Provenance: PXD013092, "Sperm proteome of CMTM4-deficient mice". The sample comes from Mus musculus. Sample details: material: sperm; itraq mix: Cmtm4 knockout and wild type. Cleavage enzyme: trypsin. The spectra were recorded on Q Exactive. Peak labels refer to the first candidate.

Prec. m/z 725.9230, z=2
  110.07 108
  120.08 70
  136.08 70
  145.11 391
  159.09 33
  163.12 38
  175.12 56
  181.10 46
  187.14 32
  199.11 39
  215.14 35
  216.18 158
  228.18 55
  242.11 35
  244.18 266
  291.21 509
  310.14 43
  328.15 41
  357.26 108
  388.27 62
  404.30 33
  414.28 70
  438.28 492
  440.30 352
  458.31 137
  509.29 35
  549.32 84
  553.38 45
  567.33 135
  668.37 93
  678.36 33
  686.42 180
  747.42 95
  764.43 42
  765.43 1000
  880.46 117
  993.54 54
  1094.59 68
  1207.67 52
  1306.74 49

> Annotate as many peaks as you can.
Imm-F 120.08, tag ion 145.11, int(PT-H2O) 181.10, int(LT-CO) 187.14, int(PT) 199.11, int(LT) 215.14, a1+ 216.18, b1+ 244.18, y1+ 291.21, int(PTE-H2O) 310.14, int(PTE) 328.15, b2+ 357.26, y2+ 438.28, b3-H2O+ 440.30, b3+ 458.31, y3-H2O+ 549.32, b4-H2O+ 553.38, y3+ 567.33, y4+ 668.37, b5+ 686.42, y5-H2O+ 747.42, y5+ 765.43, y6+ 880.46, y7+ 993.54, y8+ 1094.59, y9+ 1207.67

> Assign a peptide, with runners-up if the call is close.
#1 (itraq4)-VLTIDPTEFK(itraq4) (0.99)

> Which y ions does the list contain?
y1, y2, y3, y4, y5, y6, y7, y8 and y9.

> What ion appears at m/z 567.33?
Peak m/z 567.33 -> y3+: the last 3 residues (EFK), charge 1+.

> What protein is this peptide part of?
Coatomer subunit alpha (Copa, Q8CIE6), residues 589 to 598.